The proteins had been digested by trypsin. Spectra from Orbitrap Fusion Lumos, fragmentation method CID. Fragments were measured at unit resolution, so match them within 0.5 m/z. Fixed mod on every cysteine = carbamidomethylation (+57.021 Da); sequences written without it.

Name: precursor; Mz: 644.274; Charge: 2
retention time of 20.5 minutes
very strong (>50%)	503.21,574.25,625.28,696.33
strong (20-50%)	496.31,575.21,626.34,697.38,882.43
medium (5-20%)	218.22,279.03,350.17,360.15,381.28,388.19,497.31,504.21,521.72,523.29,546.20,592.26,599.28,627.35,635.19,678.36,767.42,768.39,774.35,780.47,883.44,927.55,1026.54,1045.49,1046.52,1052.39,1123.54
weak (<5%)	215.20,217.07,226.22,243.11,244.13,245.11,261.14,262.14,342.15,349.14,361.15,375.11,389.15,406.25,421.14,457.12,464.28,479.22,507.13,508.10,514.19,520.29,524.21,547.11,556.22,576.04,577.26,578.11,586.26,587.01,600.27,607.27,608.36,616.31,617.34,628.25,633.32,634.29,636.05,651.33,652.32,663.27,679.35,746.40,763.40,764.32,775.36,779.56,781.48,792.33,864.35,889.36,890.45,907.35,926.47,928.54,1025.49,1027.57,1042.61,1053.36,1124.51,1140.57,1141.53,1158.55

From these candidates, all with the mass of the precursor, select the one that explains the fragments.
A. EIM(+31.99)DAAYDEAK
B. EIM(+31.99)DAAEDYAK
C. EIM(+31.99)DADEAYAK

B
For the b and y ions, the match counts are 14 for A, 18 for B and 14 for C.

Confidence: 0.90
Ion assignments: {"b5-H2O": 574.25, "y6": 696.33, "y5": 625.28, "b4-H2O": 503.21, "y4": 496.31, "y5 M+1": 626.34, "y6 M+1": 697.38, "b5-H2O M+1": 575.21, "y8": 882.43, "b3-H2O": 388.19, "y7": 767.42, "y9": 1045.49, "b4-H2O M+1": 504.21, "y8 M+1": 883.44, "parent-H2O++": 635.19, "b7-H2O": 774.35, "y3": 381.28, "y9++": 523.29, "b10-H2O": 1123.54, "y4 M+1": 497.31, "y9 M+1": 1046.52, "y2": 218.22, "y7 M+1": 768.39, "b9-H2O": 1052.39, "b5": 592.26, "y6-H2O": 678.36, "b8-H2O": 889.36, "b2": 243.11, "y5-H2O": 607.27, "a2": 215.20, "b3-H2O M+1": 389.15, "y10-H2O": 1140.57, "y8-H2O": 864.35, "b6": 663.27, "b10-H2O M+1": 1124.51, "a7": 764.32, "b7-H2O M+1": 775.36, "b9-H2O M+1": 1053.36, "b7": 792.33, "b3": 406.25, "b8-H2O M+1": 890.45, "b8": 907.35}